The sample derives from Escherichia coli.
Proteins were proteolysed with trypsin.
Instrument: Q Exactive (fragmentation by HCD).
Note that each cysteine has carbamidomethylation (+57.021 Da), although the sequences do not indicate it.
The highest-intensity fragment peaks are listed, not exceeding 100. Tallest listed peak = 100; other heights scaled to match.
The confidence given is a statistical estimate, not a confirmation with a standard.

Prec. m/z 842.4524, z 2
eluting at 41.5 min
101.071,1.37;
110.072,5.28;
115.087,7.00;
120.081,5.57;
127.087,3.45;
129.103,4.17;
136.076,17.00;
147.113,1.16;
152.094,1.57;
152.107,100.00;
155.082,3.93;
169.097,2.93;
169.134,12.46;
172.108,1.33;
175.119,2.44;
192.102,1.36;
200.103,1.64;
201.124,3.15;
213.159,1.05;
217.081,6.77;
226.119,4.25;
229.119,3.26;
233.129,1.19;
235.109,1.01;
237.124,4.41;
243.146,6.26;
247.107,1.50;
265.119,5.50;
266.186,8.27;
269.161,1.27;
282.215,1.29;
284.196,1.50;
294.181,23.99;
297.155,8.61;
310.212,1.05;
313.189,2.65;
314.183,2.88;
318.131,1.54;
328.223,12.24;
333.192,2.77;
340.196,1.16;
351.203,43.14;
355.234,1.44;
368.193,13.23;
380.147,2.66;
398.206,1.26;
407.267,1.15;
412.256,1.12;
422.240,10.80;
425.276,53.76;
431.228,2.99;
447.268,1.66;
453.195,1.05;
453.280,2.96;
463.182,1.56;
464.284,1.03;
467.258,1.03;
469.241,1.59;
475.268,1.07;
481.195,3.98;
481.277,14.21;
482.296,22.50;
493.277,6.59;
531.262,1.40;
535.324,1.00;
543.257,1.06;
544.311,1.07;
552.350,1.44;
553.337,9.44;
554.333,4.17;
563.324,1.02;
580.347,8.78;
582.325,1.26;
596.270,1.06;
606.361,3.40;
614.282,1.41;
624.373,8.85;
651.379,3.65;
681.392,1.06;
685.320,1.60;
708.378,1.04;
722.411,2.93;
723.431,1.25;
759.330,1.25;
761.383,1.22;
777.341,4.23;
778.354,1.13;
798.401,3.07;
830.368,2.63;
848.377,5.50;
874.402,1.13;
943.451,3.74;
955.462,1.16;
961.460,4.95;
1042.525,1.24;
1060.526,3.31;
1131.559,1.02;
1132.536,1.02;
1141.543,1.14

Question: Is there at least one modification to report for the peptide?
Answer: Reportable modification: yes; crotonylation on K16.

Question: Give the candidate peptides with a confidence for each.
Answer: YTDTPAGAALVAAGPK[+68.0262]L
Conf.: 0.99
Other candidates: none close

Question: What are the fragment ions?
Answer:
328.22 → y2
425.28 → y3
482.30 → y4
553.34 → y5
624.37 → y6
723.43 → y7
265.12 → b2
380.15 → b3
481.20 → b4
777.34 → b8
848.38 → b9
961.46 → b10
1060.53 → b11
1131.56 → b12
310.21 → y2-H2O
407.27 → y3-H2O
464.28 → y4-H2O
247.11 → b2-H2O
463.18 → b4-H2O
759.33 → b8-H2O
830.37 → b9-H2O
943.45 → b10-H2O
1042.53 → b11-H2O
237.12 → a2
453.20 → a4
200.10 → internal AGA
226.12 → internal PAG
284.20 → internal ALV
297.16 → internal PAGA
313.19 → internal GAAL
318.13 → internal TDT
351.20 → internal GPK[+68.0262]
355.23 → internal AALV
368.19 → internal PAGAA
422.24 → internal AGPK[+68.0262]
481.28 → internal PAGAAL
136.08 → imm(Y)

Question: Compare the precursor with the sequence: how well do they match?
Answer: Since the calculated m/z is 842.4512, the error works out to +1.4 ppm.

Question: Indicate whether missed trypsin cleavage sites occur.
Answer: Missed sites: 0.